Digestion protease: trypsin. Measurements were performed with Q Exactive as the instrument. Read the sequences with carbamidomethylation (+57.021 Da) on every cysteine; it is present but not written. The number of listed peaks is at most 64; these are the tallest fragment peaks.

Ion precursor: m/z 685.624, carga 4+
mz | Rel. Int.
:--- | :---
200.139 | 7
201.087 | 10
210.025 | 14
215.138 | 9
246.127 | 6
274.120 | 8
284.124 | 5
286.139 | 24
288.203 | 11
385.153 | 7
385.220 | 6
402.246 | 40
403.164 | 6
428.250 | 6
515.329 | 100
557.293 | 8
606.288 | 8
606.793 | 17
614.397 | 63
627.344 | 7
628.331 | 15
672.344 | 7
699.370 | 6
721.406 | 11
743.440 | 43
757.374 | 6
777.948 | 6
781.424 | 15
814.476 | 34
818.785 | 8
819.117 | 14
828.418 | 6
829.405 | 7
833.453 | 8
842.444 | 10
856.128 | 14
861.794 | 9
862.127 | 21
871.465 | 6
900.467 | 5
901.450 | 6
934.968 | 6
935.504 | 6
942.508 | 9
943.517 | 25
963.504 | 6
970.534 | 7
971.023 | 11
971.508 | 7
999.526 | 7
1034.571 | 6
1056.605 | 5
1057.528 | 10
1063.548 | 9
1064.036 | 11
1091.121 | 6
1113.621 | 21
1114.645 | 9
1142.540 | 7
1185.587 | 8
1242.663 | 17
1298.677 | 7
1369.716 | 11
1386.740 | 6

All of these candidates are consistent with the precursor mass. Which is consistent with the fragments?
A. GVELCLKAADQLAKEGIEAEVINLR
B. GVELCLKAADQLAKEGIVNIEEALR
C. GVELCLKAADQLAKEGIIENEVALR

A - GVELCLKAADQLAKEGIEAEVINLR. Counting the matched b and y ions gives 28 for A, 21 for B and 21 for C.

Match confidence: very high, 99%
Ion assignments:
int. KA: 200.139
int. EA: 201.087
int. LC-CO: 246.127
int. LC: 274.120
b3: 286.139
y2: 288.203
int. ELC-H2O: 385.153
y3-NH3: 385.220
y3: 402.246
int. ELC: 403.164
int. KEGI: 428.250
y4: 515.329
y5: 614.397
b6: 672.344
y13++: 721.406
y6: 743.440
y14++: 777.948
y7: 814.476
y22+++: 818.785
y22+++ 13C: 819.117
y15-NH3++: 833.453
b16++: 842.444
y23+++: 861.794
y23+++ 13C: 862.127
b8: 871.465
b9: 942.508
y8: 943.517
b18++: 963.504
y18++: 970.534
y19++: 1034.571
y9: 1056.605
b10: 1057.528
b20++: 1063.548
y20++: 1091.121
y10: 1113.621
b11: 1185.587
y11: 1242.663
b12: 1298.677
b13: 1369.716